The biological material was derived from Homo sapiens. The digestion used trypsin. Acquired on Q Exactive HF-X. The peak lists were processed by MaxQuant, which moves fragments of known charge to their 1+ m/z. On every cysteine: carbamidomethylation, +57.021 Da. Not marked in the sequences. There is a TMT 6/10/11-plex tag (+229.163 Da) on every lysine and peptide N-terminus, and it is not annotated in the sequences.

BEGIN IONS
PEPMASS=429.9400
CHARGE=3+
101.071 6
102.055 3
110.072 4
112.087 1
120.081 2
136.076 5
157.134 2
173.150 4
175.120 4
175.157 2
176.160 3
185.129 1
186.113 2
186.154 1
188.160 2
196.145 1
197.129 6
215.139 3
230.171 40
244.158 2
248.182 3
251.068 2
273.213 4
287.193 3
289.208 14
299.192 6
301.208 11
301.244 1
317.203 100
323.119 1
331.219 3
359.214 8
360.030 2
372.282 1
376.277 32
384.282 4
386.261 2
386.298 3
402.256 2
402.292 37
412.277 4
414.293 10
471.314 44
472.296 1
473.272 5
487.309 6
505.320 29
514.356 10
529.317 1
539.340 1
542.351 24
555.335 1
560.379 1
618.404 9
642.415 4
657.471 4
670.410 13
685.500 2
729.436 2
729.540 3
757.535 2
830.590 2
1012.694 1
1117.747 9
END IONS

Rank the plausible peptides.
  ALGAQIEK: 95%

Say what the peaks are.
mz,ion
376.277,y(1) +K
505.320,y(2) +E
618.404,y(3) +I
301.208,b(1) +A
414.293,b(2) +L
471.314,b(3) +G
542.351,b(4) +A
670.410,b(5) +Q
487.309,y(2)-H2O
244.158,y(2)-H2O²⁺
729.436,y(4)-NH3
273.213,a(1)
386.298,a(2)
514.356,a(4)
642.415,a(5)
101.071,Q immonium
102.055,E immonium
230.171,intact tag

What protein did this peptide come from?
Splicing regulator SDE2 (SDE2, Q6IQ49), residues 87 to 94.

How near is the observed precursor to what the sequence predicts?
Error in ppm: +1.4 (calculated m/z 429.9394).

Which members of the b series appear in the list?
b1, b2, b3, b4 and b5.

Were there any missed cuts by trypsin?
No missed cleavages.